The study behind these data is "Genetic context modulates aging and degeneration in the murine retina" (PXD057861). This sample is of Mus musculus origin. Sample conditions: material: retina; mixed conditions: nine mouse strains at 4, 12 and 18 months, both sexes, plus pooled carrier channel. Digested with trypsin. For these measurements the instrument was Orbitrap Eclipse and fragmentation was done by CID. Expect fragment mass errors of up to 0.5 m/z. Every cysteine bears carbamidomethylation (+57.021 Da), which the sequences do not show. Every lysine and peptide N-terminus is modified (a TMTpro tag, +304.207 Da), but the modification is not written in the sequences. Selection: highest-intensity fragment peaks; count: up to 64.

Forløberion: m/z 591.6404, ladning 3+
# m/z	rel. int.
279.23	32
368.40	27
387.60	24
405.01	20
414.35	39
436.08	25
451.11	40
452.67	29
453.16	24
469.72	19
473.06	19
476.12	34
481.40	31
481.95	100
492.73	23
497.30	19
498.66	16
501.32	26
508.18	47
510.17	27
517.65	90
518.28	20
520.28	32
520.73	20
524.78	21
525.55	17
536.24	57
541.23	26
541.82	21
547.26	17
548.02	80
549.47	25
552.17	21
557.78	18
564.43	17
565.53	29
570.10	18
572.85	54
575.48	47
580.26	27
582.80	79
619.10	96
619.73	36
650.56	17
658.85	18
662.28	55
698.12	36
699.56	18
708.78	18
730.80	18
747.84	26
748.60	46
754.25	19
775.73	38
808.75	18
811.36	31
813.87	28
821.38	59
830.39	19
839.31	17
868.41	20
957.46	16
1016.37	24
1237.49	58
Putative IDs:
- MLLDQGGFAPCFL | 90%
Modified residues: only the fixed ones; Error: +1.8 ppm; Share of listed intensity explained: 33%; Backbone bonds with an ion: 9 of 12; From protein: Mitochondrial inner membrane protein Mpv17 (Mpv17, P19258); Protein positions: 89-101; Measured neutral mass: 1771.899 Da
Assigned peaks:
| m/z | ion |
|---|---|
| 481.95 | b6 2+ |
| 619.10 | b9 2+ |
| 821.38 | b12 2+ |
| 1237.49 | b9 |
| 536.24 | y4 |
| 662.28 | b3 |
| 279.23 | y2 |
| 811.36 | y7 |
| 510.17 | b7 2+ |
| 501.32 | b7-H2O 2+ |
| 747.84 | b11 2+ |
| 549.47 | b2 |
| 436.08 | b1 |
| 518.28 | y4-H2O |
| 868.41 | y8 |
| 754.25 | y6 |
| 658.85 | b10-H2O 2+ |